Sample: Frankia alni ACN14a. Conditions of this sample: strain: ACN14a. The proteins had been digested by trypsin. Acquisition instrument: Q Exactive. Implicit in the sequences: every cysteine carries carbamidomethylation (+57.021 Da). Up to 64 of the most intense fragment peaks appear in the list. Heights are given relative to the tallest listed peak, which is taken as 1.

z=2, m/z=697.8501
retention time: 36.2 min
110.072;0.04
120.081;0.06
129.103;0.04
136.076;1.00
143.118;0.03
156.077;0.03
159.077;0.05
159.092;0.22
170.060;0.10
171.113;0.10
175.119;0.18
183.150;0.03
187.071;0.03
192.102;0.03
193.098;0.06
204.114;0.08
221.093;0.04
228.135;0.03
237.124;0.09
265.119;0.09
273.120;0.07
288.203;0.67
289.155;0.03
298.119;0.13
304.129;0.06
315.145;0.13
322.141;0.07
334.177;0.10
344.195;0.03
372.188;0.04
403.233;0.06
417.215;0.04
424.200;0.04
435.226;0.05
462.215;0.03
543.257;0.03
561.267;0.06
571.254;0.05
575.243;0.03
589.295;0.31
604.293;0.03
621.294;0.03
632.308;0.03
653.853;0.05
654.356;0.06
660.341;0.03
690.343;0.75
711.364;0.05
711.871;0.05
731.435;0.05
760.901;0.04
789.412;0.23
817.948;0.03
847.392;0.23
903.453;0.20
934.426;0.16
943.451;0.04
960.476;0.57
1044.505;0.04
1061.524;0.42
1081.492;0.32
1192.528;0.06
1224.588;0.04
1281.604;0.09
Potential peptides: {"LGYTGNVTGEDLR": "99%"}
Explained intensity: 70%
Protein: histidine kinase (FRAAL6000, Q0RD49)
Organism: Frankia alni
Measured neutral mass: 1393.686 Da
Residues the ladder does not order: G9-E10
Peak annotations:
110.072;0.04 = ?
120.081;0.06 = ?
129.103;0.04 = ?
136.076;1.00 = Y immonium
143.118;0.03 = a2
156.077;0.03 = ?
159.077;0.05 = int TG
159.092;0.22 = ?
170.060;0.10 = ?
171.113;0.10 = b2
175.119;0.18 = y1
183.150;0.03 = ?
187.071;0.03 = int GE
192.102;0.03 = ?
193.098;0.06 = int GY-CO
204.114;0.08 = ?
221.093;0.04 = int GY
228.135;0.03 = ?
237.124;0.09 = int YT-CO
265.119;0.09 = int YT
273.120;0.07 = int TGN
288.203;0.67 = y2
289.155;0.03 = ?
298.119;0.13 = ?
304.129;0.06 = int GYT-H2O
315.145;0.13 = ?
322.141;0.07 = int GYT
334.177;0.10 = b3
344.195;0.03 = ?
372.188;0.04 = int TGNV
403.233;0.06 = y3
417.215;0.04 = b4-H2O
424.200;0.04 = ?
435.226;0.05 = b4
462.215;0.03 = ?
543.257;0.03 = ?
561.267;0.06 = ?
571.254;0.05 = ?
575.243;0.03 = ?
589.295;0.31 = y5
604.293;0.03 = ?
621.294;0.03 = ?
632.308;0.03 = y12-H2O++
653.853;0.05 = ?
654.356;0.06 = ?
660.341;0.03 = ?
690.343;0.75 = y6
711.364;0.05 = ?
711.871;0.05 = ?
731.435;0.05 = ?
760.901;0.04 = ?
789.412;0.23 = y7
817.948;0.03 = ?
847.392;0.23 = ?
903.453;0.20 = y8
934.426;0.16 = ?
943.451;0.04 = y9-NH3
960.476;0.57 = y9
1044.505;0.04 = y10-NH3
1061.524;0.42 = y10
1081.492;0.32 = ?
1192.528;0.06 = ?
1224.588;0.04 = y11
1281.604;0.09 = y12